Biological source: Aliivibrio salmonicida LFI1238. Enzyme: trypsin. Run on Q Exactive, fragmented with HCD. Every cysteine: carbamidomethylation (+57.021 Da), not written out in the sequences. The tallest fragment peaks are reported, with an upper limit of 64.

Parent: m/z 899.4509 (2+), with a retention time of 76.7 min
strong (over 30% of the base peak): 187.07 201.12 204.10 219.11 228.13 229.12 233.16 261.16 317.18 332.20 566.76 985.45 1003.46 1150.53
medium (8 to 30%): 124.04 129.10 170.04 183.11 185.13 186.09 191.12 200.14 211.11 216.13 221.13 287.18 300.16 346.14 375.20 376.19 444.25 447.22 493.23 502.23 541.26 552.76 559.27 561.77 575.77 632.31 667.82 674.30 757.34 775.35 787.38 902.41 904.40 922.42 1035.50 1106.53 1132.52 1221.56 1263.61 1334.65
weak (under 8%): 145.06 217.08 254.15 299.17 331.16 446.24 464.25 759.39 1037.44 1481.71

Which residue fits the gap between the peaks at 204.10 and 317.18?
The gap equals 113.08 and corresponds to leucine or isoleucine (L/I), which has a residue mass of 113.08.

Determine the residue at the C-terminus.
The residue is alanine (A).

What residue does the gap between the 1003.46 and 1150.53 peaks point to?
Observed difference: 147.07. Matching residue: phenylalanine (F). Residue mass: 147.07.

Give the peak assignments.
204.10 = y2 +NA; 317.18 = y3 +L; 464.25 = y4 +F; 229.12 = b2 +DI; 444.25 = b4 +SK; 559.27 = b5 +D; 674.30 = b6 +D; 787.38 = b7 +I; 902.41 = b8 +D; 1003.46 = b9 +T; 502.23 = b9(2+); 1150.53 = b10 +F; 575.77 = b10(2+); 1263.61 = b11 +I; 632.31 = b11(2+); 1334.65 = b12 +A; 667.82 = b12(2+); 1481.71 = b13 +F; 186.09 = y2-18; 187.07 = y2-17; 299.17 = y3-18; 300.16 = y3-17; 446.24 = y4-18; 447.22 = y4-17; 211.11 = b2-18; 541.26 = b5-18; 985.45 = b9-18; 493.23 = b9-18(2+); 1132.52 = b10-18; 566.76 = b10-18(2+); 201.12 = a2; 759.39 = a7; 185.13 = IA internal; 191.12 = AF-28 internal; 200.14 = LN-28 internal; 216.13 = SK internal; 217.08 = DT internal; 219.11 = AF internal; 228.13 = LN internal; 233.16 = FI-28 internal; 261.16 = FI internal; 331.16 = SKD internal; 332.20 = FIA internal; 375.20 = FLN internal

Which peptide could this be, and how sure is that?
DISKDDIDTFIAFLNA
Chance of being right: 99%
Runners-up: none

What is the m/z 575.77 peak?
m/z 575.77, ion b10(2+), the first 10 residues (DISKDDIDTF), charge 2+.